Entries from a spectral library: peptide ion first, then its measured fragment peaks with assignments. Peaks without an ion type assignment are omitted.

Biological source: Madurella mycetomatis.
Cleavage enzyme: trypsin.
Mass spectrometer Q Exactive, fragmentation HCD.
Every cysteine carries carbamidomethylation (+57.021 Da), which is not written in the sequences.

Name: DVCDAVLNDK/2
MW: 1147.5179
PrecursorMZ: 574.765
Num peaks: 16
147.113 15 y1
187.108 100 a2
215.102 10 b2
262.139 30 y2
286.140 13 internal DAV
343.162 6 internal LND
347.102 48 internal CDA
359.156 15 y3-17
376.183 35 y3
446.172 10 internal VCDA
472.241 8 y4-17
489.268 42 y4
588.335 17 y5
659.372 14 y6
774.396 14 y7
934.436 13 y8
Match probability: 99%

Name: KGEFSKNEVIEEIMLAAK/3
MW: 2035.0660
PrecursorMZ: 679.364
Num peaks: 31
147.113 34 y1
149.081 26 b3-18^2
200.139 16 y2-18
201.124 20 y2-17
218.151 50 y2
289.187 72 y3
315.168 18 b3
316.170 28 internal MLA
343.162 22 internal NEV
354.167 21 internal IEE-18
372.176 100 internal IEE
402.272 50 y4
452.219 20 b8-17^2
460.727 19 b8^2
462.235 29 b4
485.262 19 internal IEEI
503.218 29 internal EEIM
531.257 18 b5-18
533.316 43 y5
549.268 38 b5
646.399 25 y6
660.339 19 b6-17
677.367 46 b6
687.345 28 b12-17^2
775.447 33 y7
902.442 19 b8-18
903.426 16 b8-17
904.481 58 y8
920.450 31 b8
1017.572 35 y9
1019.531 28 b9
Match probability: 99%